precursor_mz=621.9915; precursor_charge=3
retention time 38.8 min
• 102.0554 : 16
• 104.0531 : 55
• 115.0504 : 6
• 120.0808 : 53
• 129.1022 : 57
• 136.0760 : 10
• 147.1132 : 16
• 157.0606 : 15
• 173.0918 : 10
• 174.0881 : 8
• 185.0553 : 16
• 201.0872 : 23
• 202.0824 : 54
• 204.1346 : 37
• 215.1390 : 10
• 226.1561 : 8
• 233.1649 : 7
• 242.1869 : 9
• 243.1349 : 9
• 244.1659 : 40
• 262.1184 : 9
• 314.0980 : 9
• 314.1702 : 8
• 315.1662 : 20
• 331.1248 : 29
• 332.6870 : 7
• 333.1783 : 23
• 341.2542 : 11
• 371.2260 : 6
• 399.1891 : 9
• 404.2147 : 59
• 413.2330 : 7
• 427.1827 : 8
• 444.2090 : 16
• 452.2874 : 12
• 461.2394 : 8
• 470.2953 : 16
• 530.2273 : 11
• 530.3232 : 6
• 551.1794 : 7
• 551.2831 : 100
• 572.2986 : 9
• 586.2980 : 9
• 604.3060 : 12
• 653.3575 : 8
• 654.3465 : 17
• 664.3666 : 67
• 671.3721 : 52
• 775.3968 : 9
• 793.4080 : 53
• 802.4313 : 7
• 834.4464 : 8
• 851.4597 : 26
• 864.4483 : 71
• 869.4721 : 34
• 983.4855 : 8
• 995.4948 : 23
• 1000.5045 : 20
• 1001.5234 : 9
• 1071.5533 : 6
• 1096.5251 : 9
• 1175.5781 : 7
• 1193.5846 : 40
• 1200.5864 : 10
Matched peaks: y1 +K at 147.11; y2 +G at 204.13; y3 +E at 333.18; y4 +A at 404.21; y5 +F at 551.28; y6 +L at 664.37; y6^2+ at 332.69; y7 +E at 793.41; y8 +A at 864.45; y9 +M at 995.49; y10 +T at 1096.53; y11 +P at 1193.58; b2 +SN at 202.08; b3 +E at 331.12; b4 +L at 444.21; b5 +K at 572.30; b6 +V at 671.37; b8 +PT at 869.47; b9 +M at 1000.50; b10 +A at 1071.55; b11 +E at 1200.59; y1-18 at 129.10; y3-18 at 315.17; y7-18 at 775.40; y11-18 at 1175.58; b2-17 at 185.06; b3-17 at 314.10; b4-17 at 427.18; b6-18 at 653.36; b6-17 at 654.35; b8-18 at 851.46; b9-17 at 983.49; a2 at 174.09; internal AE-28 at 173.09; internal AE at 201.09; internal EL-28 at 215.14; internal LK at 242.19; internal EL at 243.13; internal AEL at 314.17; internal LKV at 341.25; internal ELK at 371.23; internal AELF at 461.24; internal ELKV at 470.30; internal PTMAE at 530.23; immonium E at 102.06; immonium M at 104.05; immonium F at 120.08
Interpretation: SNELKVPTMAELFAEGK - confident, 99%
Modified residues: none
Molecular formula: C82H134N20O27S
Error: +4.2 ppm
Share of listed intensity explained: 87%
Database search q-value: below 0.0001

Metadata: The study's record names Cellulophaga lytica and Pseudosulfitobacter pseudonitzschiae. Experimental condition: material: cells from agar colonies; medium: RMAR agar (1.2% agar). The digestion used trypsin. The instrument in this experiment was Orbitrap Exploris 480; ions were fragmented by HCD.